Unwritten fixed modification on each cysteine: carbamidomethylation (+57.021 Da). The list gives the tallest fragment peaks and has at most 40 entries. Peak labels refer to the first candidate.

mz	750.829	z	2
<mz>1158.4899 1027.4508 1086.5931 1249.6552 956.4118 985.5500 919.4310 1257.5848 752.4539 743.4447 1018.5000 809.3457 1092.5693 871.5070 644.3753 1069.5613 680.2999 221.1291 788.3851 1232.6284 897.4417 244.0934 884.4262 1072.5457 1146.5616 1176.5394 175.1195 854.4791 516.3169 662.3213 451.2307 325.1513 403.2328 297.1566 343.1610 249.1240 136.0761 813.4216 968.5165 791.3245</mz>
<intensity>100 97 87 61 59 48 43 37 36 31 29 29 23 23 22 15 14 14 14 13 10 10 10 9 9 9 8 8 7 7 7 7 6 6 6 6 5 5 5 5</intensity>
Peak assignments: y1 at 175.12 | b2 at 244.09 | b3-H2O at 325.15 | b3 at 343.16 | y3 at 451.23 | y5 at 680.30 | y6 at 809.35 | y7 at 956.41 | y8 at 1027.45 | y9 at 1158.49
Candidates, best first: {"ENVMAFENDEFR": "99%"}
Modifications: none | Calculated monoisotopic mass: 1499.6351 Da | Protein match: V-type proton ATPase subunit H (BN1205_039780, A0A125YWH2) | Location: 381-392 | Taxon: Toxoplasma gondii | Measured neutral mass: 1499.643 Da | Order not fixed by the main ion series: E1-N2, N8-D9, E10-F11
Probably mixed in: TFYTNQVQILDR (2+, m/z 749.39): b2 at 249.12 | y3 at 403.23 | y4 at 516.32 | y5 at 644.38 | y6 at 743.44 | y7 at 871.51 | y8 at 985.55 | y9 at 1086.59 | y10 at 1249.66

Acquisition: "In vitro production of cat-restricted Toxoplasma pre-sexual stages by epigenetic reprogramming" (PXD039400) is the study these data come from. The study covers Homo sapiens and Toxoplasma gondii RH. Recorded for this sample: strain: RH AP2XII-1 mAID / AP2XI-2 mAID; material: infected human foreskin fibroblast cells; genotype: AP2XII-1 and AP2XI-2 conditional double knockdown (auxin-inducible degron); treatment: indole-3-acetic acid (AP2 depletion); time: 48 h; medium: DMEM with 10% fetal bovine serum. Peptides were produced with trypsin as the protease. MS/MS acquired on Q Exactive HF.